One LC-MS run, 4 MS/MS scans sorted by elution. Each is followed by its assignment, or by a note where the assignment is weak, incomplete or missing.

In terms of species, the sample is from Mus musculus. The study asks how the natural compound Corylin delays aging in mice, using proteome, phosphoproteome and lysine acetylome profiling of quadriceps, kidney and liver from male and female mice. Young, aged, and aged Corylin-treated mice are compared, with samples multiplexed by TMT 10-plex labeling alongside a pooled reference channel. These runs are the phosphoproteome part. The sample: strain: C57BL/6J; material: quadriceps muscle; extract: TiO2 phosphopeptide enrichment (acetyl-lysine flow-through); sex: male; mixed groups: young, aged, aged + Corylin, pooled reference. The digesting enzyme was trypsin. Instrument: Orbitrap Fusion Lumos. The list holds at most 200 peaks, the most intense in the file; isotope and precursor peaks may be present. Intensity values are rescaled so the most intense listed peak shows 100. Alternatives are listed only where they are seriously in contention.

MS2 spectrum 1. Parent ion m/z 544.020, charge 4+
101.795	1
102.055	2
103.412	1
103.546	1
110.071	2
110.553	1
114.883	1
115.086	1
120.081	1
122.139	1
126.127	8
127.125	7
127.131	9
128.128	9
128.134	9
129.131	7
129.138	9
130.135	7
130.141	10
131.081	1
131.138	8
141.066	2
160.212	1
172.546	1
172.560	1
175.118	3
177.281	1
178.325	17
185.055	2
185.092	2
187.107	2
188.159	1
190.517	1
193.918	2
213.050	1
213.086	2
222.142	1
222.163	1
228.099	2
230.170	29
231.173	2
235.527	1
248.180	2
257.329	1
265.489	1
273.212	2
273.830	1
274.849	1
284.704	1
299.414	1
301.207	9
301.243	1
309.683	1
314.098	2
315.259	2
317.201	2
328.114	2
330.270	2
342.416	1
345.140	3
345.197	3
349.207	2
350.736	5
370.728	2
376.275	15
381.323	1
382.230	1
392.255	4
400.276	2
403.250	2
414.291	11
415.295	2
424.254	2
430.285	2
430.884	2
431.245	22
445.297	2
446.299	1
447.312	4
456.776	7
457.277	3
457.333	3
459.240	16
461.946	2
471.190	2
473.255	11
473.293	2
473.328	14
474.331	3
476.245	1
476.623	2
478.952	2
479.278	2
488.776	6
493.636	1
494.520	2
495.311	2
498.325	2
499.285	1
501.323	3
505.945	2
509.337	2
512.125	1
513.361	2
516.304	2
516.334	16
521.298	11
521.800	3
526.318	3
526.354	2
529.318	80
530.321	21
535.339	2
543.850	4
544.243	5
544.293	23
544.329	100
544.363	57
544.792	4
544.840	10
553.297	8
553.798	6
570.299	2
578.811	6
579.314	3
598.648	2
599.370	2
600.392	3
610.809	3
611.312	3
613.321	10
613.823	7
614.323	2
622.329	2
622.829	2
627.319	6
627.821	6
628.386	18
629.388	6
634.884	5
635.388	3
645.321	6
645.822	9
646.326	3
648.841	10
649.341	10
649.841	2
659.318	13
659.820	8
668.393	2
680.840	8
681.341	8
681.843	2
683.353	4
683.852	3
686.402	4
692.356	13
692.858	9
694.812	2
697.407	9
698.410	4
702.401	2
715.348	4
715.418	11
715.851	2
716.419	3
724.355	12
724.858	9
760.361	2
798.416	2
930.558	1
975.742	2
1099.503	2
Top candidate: (+229.16)-ALDVSAS(+79.97)DEEM(+15.99)ARPK(+229.16)
Probability: 98%
Calculated mass: 2172.0539 Da | Organism: Mus musculus
Peak identities:
  102.055 immonium E
  126.127 reporter ion
  127.125 reporter ion
  127.131 reporter ion
  128.128 reporter ion
  128.134 reporter ion
  129.131 reporter ion
  129.138 reporter ion
  130.135 reporter ion
  130.141 reporter ion
  131.138 reporter ion
  187.107 internal-VS
  230.170 tag ion
  231.173 tag ion 13C
  273.212 a_1
  301.207 b_1
  350.736 y_4(2+)
  376.275 y_1
  392.255 y_5-64(2+)
  414.291 b_2
  415.295 b_2 13C
  424.254 y_5(2+)
  456.776 y_6-64(2+)
  457.277 y_6-64(2+) 13C
  473.328 y_2
  474.331 y_2 13C
  488.776 y_6(2+)
  501.323 a_3
  521.298 y_7-64(2+)
  521.800 y_7-64(2+) 13C
  529.318 b_3
  530.321 b_3 13C
  553.297 y_7(2+)
  553.798 y_7(2+) 13C
  578.811 y_8-64(2+)
  579.314 y_8-64(2+) 13C
  600.392 a_4
  610.809 y_8(2+)
  611.312 y_8(2+) 13C
  628.386 b_4
  629.388 b_4 13C
  645.321 y_9-98(2+)
  645.822 y_9-98(2+) 13C
  646.326 y_9-98(2+) 13C2
  680.840 y_10-98(2+)
  681.341 y_10-98(2+) 13C
  681.843 y_10-98(2+) 13C2
  697.407 b_5-18
  698.410 b_5-18 13C
  715.418 b_5
  716.419 b_5 13C
  724.355 y_11-98(2+)
  724.858 y_11-98(2+) 13C

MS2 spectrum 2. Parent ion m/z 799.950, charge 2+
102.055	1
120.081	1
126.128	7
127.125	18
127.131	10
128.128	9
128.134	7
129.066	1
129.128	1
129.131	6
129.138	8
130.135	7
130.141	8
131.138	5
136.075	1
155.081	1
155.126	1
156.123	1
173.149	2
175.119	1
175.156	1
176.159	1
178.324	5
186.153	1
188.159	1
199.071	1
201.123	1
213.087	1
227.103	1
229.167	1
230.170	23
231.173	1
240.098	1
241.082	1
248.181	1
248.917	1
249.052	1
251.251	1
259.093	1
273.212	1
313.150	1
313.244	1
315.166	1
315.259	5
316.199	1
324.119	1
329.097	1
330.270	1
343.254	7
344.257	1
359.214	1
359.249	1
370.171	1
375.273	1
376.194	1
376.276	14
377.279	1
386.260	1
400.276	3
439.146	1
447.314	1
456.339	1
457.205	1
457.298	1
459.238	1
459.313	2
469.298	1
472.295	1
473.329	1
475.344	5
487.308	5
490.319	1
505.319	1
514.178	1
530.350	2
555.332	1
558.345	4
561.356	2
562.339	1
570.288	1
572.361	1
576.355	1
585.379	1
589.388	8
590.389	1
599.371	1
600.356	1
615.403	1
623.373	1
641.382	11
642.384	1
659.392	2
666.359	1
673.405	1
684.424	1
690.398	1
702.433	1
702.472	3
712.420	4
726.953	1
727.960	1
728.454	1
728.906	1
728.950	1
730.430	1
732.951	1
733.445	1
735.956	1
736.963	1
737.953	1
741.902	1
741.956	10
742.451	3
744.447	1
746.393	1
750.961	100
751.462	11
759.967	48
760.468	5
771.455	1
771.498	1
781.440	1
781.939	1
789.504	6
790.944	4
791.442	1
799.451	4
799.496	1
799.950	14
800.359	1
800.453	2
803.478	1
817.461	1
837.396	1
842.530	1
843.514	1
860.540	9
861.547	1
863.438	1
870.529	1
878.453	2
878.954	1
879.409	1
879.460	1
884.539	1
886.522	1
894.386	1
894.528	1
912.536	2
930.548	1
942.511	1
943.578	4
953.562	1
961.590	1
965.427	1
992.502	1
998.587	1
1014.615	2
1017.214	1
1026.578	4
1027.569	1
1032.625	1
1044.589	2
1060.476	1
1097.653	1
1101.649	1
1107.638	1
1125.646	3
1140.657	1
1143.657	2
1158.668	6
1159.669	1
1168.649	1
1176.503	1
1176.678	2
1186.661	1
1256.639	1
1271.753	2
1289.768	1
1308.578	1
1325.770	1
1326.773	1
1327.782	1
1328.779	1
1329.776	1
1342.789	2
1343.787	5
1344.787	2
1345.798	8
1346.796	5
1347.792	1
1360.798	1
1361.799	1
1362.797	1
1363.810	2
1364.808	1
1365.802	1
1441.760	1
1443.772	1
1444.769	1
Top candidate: (+229.16)-LGSAT(+79.97)ASINVK(+229.16)
Probability: 80%
Other possibilities: (+229.16)-LGSATAS(+79.97)INVK(+229.16) 20%
Positional isomers that this scan does not fully resolve.
Organism: Mus musculus
Peak identities under the best match:
  126.128 reporter ion
  127.125 reporter ion
  127.131 reporter ion
  128.128 reporter ion
  128.134 reporter ion
  129.128 reporter ion
  129.131 reporter ion
  129.138 reporter ion
  130.135 reporter ion
  130.141 reporter ion
  131.138 reporter ion
  201.123 internal-SI
  230.170 tag ion
  231.173 tag ion 13C
  315.166 internal-SIN
  315.259 a_1
  343.254 b_1
  344.257 b_1 13C
  359.249 y_1-17
  376.276 y_1
  377.279 y_1 13C
  400.276 b_2
  459.313 a_3
  469.298 b_3-18
  472.295 y_7-98(2+)
  475.344 y_2
  487.308 b_3
  530.350 a_4
  558.345 b_4
  572.361 y_3-17
  589.388 y_3
  590.389 y_3 13C
  641.382 b_5-98
  642.384 b_5-98 13C
  702.472 y_4
  712.420 b_6-98
  750.961 precursor-98(2+)
  751.462 precursor-98(2+) 13C
  771.498 y_5-18
  789.504 y_5
  790.944 precursor-18(2+)
  791.442 precursor-18(2+) 13C
  799.950 precursor(2+)
  800.453 precursor(2+) 13C
  842.530 y_6-18
  843.514 y_6-17
  860.540 y_6
  861.547 y_6 13C
  912.536 b_8-98
  943.578 y_7-98
  992.502 b_8-18
  1014.615 y_8-98
  1026.578 b_9-98
  1101.649 y_9-98
  1125.646 b_10-98
  1158.668 y_10-98
  1159.669 y_10-98 13C
  1256.639 y_10

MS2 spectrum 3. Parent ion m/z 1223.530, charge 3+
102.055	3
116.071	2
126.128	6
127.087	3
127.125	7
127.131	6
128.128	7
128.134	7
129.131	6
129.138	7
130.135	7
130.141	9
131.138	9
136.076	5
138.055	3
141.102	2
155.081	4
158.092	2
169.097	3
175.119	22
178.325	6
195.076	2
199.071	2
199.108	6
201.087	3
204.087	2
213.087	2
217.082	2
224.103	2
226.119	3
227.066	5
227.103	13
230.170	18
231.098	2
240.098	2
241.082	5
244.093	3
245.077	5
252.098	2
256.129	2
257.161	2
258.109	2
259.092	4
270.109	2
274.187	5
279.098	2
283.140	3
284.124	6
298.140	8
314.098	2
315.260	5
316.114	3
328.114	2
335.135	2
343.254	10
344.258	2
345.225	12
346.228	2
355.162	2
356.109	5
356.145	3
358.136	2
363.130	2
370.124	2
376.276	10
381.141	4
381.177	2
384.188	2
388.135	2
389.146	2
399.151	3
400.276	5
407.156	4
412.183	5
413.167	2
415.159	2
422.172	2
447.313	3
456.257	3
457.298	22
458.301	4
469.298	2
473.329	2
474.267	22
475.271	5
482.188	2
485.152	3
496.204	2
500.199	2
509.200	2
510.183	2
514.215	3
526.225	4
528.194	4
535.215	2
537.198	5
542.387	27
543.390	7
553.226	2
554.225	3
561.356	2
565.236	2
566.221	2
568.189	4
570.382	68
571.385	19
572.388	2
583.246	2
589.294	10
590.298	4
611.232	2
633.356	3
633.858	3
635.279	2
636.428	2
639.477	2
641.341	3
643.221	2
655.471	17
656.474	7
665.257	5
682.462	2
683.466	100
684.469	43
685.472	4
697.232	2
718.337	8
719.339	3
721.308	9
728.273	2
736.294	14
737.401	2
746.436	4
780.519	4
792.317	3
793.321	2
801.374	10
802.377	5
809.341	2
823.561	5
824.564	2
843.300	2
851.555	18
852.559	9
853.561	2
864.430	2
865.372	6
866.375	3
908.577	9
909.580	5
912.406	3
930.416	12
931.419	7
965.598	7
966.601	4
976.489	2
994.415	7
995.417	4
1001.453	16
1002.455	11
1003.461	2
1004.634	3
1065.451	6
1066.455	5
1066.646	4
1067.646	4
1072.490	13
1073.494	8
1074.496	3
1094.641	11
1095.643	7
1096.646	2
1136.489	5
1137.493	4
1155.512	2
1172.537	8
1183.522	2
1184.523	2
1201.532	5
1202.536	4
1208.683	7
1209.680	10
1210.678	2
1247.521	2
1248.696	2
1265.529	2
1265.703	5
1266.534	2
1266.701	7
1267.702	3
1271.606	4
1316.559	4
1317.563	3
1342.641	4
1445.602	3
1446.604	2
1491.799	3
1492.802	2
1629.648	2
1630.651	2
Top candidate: (+229.16)-LGGLLPAGGENGPEATDVS(+79.97)DEDEAAEM(+15.99)EDEAVR
Probability: 55%
Other possibilities: (+229.16)-LGGLLPAGGENGPEAT(+79.97)DVSDEDEAAEM(+15.99)EDEAVR 30%
Positional isomers that this scan does not fully resolve.
Organism: Mus musculus
Peak identities under the best match:
  102.055 immonium E
  126.128 reporter ion
  127.087 internal-GP-28
  127.125 reporter ion
  127.131 reporter ion
  128.128 reporter ion
  128.134 reporter ion
  129.131 reporter ion
  129.138 reporter ion
  130.135 reporter ion
  130.141 reporter ion
  131.138 reporter ion
  141.102 internal-PA-28
  155.081 internal-GP
  158.092 y_1-17
  169.097 internal-PA
  175.119 y_1
  199.071 internal-TD-18
  199.108 internal-PE-28
  201.087 internal-EA
  217.082 internal-TD
  226.119 internal-PAG
  227.066 internal-DE-18
  227.103 internal-PE
  230.170 tag ion
  244.093 internal-EN
  245.077 internal-DE
  257.161 y_2-17
  274.187 y_2
  283.140 internal-PAGG
  284.124 internal-GPE
  298.140 internal-PEA
  315.260 a_1
  316.114 internal-DEA
  343.254 b_1
  344.258 b_1 13C
  345.225 y_3
  346.228 y_3 13C
  355.162 internal-GPEA
  358.136 internal-GGEN
  400.276 b_2
  412.183 internal-PAGGE
  456.257 y_4-18
  457.298 b_3
  458.301 b_3 13C
  474.267 y_4
  475.271 y_4 13C
  514.215 internal-PEATD
  526.225 internal-PAGGEN
  542.387 a_4
  543.390 a_4 13C
  570.382 b_4
  571.385 b_4 13C
  572.388 b_4 13C2
  589.294 y_5
  590.298 y_5 13C
  655.471 a_5
  656.474 a_5 13C
  683.466 b_5
  684.469 b_5 13C
  685.472 b_5 13C2
  718.337 y_6
  719.339 y_6 13C
  780.519 b_6
  801.374 y_7-64
  802.377 y_7-64 13C
  823.561 a_7
  824.564 a_7 13C
  851.555 b_7
  852.559 b_7 13C
  853.561 b_7 13C2
  865.372 y_7
  866.375 y_7 13C
  908.577 b_8
  909.580 b_8 13C
  930.416 y_8-64
  931.419 y_8-64 13C
  965.598 b_9
  966.601 b_9 13C
  994.415 y_8
  995.417 y_8 13C
  1001.453 y_9-64
  1002.455 y_9-64 13C
  1003.461 y_9-64 13C2
  1065.451 y_9
  1066.455 y_9 13C
  1066.646 a_10
  1067.646 a_10 13C
  1072.490 y_10-64
  1073.494 y_10-64 13C
  1074.496 y_10-64 13C2
  1094.641 b_10
  1095.643 b_10 13C
  1096.646 b_10 13C2
  1136.489 y_10
  1137.493 y_10 13C
  1201.532 y_11-64
  1202.536 y_11-64 13C
  1208.683 b_11
  1209.680 b_11 13C
  1210.678 b_11 13C2
  1247.521 y_11-18
  1265.529 y_11
  1265.703 b_12
  1266.534 y_11 13C
  1266.701 b_12 13C
  1267.702 b_12 13C2
  1316.559 y_12-64
  1317.563 y_12-64 13C
  1445.602 y_13-64
  1446.604 y_13-64 13C
  1491.799 b_14
  1492.802 b_14 13C

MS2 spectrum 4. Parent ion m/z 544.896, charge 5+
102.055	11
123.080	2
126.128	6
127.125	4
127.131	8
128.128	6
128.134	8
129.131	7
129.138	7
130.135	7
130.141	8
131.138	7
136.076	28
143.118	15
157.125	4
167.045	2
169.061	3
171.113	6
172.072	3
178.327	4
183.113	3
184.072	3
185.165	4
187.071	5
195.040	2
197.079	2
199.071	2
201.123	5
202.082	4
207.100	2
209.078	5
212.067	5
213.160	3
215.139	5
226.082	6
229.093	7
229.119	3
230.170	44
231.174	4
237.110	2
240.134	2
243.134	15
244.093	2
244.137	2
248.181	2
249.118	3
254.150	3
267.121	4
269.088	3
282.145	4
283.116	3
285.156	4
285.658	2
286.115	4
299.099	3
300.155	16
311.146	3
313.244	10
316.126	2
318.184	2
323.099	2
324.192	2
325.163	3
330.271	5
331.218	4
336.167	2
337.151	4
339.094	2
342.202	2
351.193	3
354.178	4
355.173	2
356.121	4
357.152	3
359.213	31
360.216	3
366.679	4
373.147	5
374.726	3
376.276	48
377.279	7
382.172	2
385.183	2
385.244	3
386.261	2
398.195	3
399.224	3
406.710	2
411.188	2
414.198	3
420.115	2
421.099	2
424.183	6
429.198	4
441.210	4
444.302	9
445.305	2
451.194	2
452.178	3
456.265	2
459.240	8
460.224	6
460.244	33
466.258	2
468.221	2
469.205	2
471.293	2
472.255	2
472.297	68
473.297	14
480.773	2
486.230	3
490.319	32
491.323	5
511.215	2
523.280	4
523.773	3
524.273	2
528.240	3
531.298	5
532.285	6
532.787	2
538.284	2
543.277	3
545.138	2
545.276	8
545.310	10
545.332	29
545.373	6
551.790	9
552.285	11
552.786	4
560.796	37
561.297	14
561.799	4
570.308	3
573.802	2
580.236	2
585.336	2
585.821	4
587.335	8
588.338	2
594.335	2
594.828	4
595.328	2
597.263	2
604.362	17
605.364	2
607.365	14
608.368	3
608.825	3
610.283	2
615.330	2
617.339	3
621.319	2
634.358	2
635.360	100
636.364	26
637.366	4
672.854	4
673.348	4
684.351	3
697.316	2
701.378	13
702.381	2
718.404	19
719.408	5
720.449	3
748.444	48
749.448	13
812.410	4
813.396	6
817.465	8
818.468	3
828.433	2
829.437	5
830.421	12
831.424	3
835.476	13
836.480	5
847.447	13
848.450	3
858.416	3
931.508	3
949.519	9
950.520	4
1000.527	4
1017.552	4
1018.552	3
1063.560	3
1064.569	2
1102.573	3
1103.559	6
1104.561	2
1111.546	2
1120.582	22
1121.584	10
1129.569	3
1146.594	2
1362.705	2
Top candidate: (+229.16)-ELYLSNNGIEVIEGLENNNK(+229.16)
Probability: 99%
Calculated mass: 2719.4434 Da | Organism: Mus musculus
Peak identities:
  102.055 immonium E
  126.128 reporter ion
  127.125 reporter ion
  127.131 reporter ion
  128.128 reporter ion
  128.134 reporter ion
  129.131 reporter ion
  129.138 reporter ion
  130.135 reporter ion
  130.141 reporter ion
  131.138 reporter ion
  136.076 immonium Y
  143.118 internal-GI-28
  169.061 internal-EG-18
  171.113 internal-GI
  172.072 internal-NG
  183.113 internal-LS-18
  184.072 internal-SN-18
  185.165 internal-VI-28
  187.071 internal-EG
  201.123 internal-LS
  202.082 internal-SN
  213.160 internal-VI
  215.139 internal-IE-28
  226.082 internal-EN-18
  229.093 internal-NN
  229.119 internal-EV
  230.170 tag ion
  231.174 tag ion 13C
  243.134 internal-IE
  244.093 internal-EN
  244.137 internal-IE 13C
  282.145 internal-GIE-18
  285.156 internal-NGI
  286.115 internal-NNG
  300.155 internal-GIE
  316.126 internal-SNN
  324.192 internal-IEV-18
  331.218 a_1
  342.202 internal-IEV
  351.193 y_4-17(2+)
  359.213 b_1
  360.216 b_1 13C
  373.147 internal-SNNG
  376.276 y_1
  377.279 y_1 13C
  399.224 internal-GIEV
  414.198 internal-NGIE
  429.198 internal-EGLE
  444.302 a_2
  445.305 a_2 13C
  472.255 y_6-17(2+)
  472.297 b_2
  473.297 b_2 13C
  480.773 y_6(2+)
  490.319 y_2
  491.323 y_2 13C
  573.802 y_8(2+)
  587.335 y_3-17
  588.338 y_3-17 13C
  604.362 y_3
  605.364 y_3 13C
  607.365 a_3
  608.368 a_3 13C
  635.360 b_3
  636.364 b_3 13C
  637.366 b_3 13C2
  701.378 y_4-17
  702.381 y_4-17 13C
  718.404 y_4
  719.408 y_4 13C
  720.449 a_4
  748.444 b_4
  749.448 b_4 13C
  817.465 b_5-18
  818.468 b_5-18 13C
  830.421 y_5-17
  831.424 y_5-17 13C
  835.476 b_5
  836.480 b_5 13C
  847.447 y_5
  848.450 y_5 13C
  931.508 b_6-18
  949.519 b_6
  950.520 b_6 13C
  1000.527 y_7-17
  1017.552 y_7
  1018.552 y_7 13C
  1063.560 b_7
  1064.569 b_7 13C
  1102.573 b_8-18
  1103.559 b_8-17
  1104.561 b_8-17 13C
  1120.582 b_8
  1121.584 b_8 13C
  1129.569 y_8-17
  1146.594 y_8
  1362.705 b_10